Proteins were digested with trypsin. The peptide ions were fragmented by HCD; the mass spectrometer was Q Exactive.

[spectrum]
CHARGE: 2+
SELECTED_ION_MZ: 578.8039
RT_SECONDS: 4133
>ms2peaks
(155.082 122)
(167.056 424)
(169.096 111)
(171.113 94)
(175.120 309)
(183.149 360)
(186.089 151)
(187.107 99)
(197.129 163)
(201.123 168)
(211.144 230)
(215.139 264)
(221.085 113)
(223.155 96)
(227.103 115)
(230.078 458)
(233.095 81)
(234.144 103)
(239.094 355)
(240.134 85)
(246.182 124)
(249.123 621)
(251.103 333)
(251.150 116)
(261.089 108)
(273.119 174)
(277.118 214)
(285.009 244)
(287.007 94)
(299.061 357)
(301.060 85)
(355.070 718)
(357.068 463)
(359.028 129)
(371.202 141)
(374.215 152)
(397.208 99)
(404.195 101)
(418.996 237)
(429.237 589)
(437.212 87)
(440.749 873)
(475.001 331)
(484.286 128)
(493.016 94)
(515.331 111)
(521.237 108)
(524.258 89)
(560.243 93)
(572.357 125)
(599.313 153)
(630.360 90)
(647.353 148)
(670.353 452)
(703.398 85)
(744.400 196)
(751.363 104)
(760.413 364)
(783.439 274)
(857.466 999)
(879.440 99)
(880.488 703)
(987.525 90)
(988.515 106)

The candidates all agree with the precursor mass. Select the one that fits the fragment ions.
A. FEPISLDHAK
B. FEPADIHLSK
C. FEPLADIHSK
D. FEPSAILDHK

The peptide is FEPLADIHSK (C). The b and y ions that match come to 5 for A, 7 for B, 9 for C and 4 for D.

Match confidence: 0.99
What each peak is: y2 234.14, a2 249.12, b2 277.12, y3 371.20, int(PLAD) 397.21, int(ADIH) 437.21, y8²⁺ 440.75, y4 484.29, y5 599.31, int(PLADIH) 647.35, y6 670.35, y7 783.44, y8 880.49